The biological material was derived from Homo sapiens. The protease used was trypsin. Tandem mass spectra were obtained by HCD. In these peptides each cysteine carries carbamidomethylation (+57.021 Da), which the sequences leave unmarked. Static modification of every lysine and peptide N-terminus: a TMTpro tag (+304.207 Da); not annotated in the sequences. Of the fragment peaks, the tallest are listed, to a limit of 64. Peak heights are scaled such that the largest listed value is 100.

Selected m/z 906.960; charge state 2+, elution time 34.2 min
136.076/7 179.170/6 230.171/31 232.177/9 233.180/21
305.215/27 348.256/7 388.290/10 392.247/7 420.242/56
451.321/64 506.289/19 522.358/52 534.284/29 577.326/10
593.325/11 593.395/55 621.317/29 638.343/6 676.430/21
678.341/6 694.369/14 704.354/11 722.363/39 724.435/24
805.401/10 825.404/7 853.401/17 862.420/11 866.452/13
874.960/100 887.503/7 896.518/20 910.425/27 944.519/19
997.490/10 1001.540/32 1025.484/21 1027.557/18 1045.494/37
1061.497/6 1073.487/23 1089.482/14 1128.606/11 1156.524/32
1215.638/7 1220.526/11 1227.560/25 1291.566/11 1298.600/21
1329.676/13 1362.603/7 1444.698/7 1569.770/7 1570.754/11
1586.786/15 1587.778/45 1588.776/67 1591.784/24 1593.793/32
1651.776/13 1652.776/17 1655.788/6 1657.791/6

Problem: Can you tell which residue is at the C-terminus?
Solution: It is lysine (K).

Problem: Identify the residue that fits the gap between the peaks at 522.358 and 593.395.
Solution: Difference 71.037, in line with alanine (A) (residue mass 71.037).

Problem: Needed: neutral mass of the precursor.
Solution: (m/z − 1.00728) × 2 = 1811.905 Da.

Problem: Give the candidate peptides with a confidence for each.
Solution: DNSTM(+15.99)GYMAAK (confidence 0.98)

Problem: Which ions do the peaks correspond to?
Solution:
136.076,imm. Y
305.215,cleaved tag
392.247,a1
420.242,b1
451.321,y1
506.289,a2
522.358,y2
534.284,b2
593.325,a3
593.395,y3
621.317,b3
694.369,a4
704.354,b4-H2O
722.363,b4
724.435,y4
805.401,b5-CH4SO
862.420,b6-CH4SO
874.960,parent-CH4SO^2
887.503,y5
944.519,y6
1025.484,b7-CH4SO
1027.557,y7-CH4SO
1061.497,a7
1089.482,b7
1128.606,y8-CH4SO
1156.524,b8-CH4SO
1215.638,y9-CH4SO
1220.526,b8
1227.560,b9-CH4SO
1291.566,b9
1298.600,b10-CH4SO
1329.676,y10-CH4SO
1362.603,b10

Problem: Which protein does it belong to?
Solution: Heat shock protein HSP 90-alpha (HSP90AA1, P07900), residues 621 to 631.